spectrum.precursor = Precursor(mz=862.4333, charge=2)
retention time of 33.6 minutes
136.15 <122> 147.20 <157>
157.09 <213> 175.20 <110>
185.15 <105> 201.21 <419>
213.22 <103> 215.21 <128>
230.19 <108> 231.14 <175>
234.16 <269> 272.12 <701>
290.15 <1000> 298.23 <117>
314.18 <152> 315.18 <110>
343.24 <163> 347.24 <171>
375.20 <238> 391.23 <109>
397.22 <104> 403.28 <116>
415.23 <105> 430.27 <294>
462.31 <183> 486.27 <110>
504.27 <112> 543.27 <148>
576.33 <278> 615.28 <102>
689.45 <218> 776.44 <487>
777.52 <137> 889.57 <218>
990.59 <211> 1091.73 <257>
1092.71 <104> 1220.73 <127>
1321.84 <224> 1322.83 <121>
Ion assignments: 147.20 y1, 234.16 y2, 347.24 y3, 462.31 y4, 576.33 y5, 689.45 y6, 776.44 y7, 889.57 y8, 990.59 y9, 1091.73 y10, 1220.73 y11, 1321.84 y12, 175.20 b2, 290.15 b3, 403.28 b4, 504.27 b5, 157.09 b2-18, 272.12 b3-18, 486.27 b5-18, 615.28 b6-18, 375.20 a4, 777.52 y7 isotope, 1092.71 y10 isotope, 1322.83 y12 isotope
Top candidate: SSDITETTISLNDISK
Confidence in the match: 99%
Formula: C71H122N18O31 | Calculated monoisotopic mass: 1722.8523 Da | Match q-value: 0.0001 | Measured neutral mass: 1722.852 Da | Stretches of unproven order: none

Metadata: The sample under study is from Apis mellifera. The study maps the cell surface proteome (surfaceome) of honey bee hemocytes to catalogue proteins that mediate immune cell interactions. Hemocytes were shaved with trypsin to release surface peptides, which were analysed by shotgun proteomics alongside transcriptomics. Conditions of this sample: material: hemocytes; extract: cell-surface tryptic shaving peptides. The proteins were cleaved with trypsin. Acquisition: HCD on Orbitrap Exploris 240. MS2 resolution: low (0.5 m/z tolerance).